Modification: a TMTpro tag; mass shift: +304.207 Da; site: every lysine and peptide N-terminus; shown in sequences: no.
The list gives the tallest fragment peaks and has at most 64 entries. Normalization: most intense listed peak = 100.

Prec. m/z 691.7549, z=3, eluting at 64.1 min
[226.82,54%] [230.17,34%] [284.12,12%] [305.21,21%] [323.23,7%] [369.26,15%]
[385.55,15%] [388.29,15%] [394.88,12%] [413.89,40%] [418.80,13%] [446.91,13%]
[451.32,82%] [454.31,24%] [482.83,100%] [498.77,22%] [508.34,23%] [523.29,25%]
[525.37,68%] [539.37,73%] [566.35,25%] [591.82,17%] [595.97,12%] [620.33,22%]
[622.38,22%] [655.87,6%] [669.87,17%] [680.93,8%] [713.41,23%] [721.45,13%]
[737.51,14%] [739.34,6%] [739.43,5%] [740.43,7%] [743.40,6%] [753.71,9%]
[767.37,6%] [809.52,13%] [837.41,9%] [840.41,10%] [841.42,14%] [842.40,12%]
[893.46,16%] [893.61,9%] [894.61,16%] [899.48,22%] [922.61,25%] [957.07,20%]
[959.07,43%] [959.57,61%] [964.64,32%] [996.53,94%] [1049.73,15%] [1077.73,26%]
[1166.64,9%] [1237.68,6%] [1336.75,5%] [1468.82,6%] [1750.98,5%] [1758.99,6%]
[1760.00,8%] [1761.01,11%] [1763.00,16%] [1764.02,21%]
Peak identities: 284.12 [int(PGE)] | 305.21 [tag ion] | 369.26 [b(1) 2+] | 418.80 [b(2) 2+] | 451.32 [y(1)] | 454.31 [b(3) 2+] | 482.83 [b(4) 2+] | 498.77 [y(6) 2+] | 539.37 [b(5) 2+] | 566.35 [y(2)] | 680.93 [b(8) 2+] | 713.41 [y(3)] | 737.51 [b(1)] | 899.48 [y(5)] | 964.64 [b(4)] | 996.53 [y(6)] | 1049.73 [a(5)] | 1077.73 [b(5)] | 1166.64 [y(8)] | 1237.68 [y(9)] | 1336.75 [y(10)]
Putative IDs:
1) KVAGIPGEFDK, probability 99%
Calculated mass: 2072.2452 Da
Mass error: -1.1 ppm
Share of listed intensity explained: 45%
Bonds covered: 9 of 10
Measured neutral mass: 2072.243 Da
Residues the ladder does not order: G7-E8

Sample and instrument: Digestion was done with trypsin. Which instrument? Orbitrap Fusion Lumos.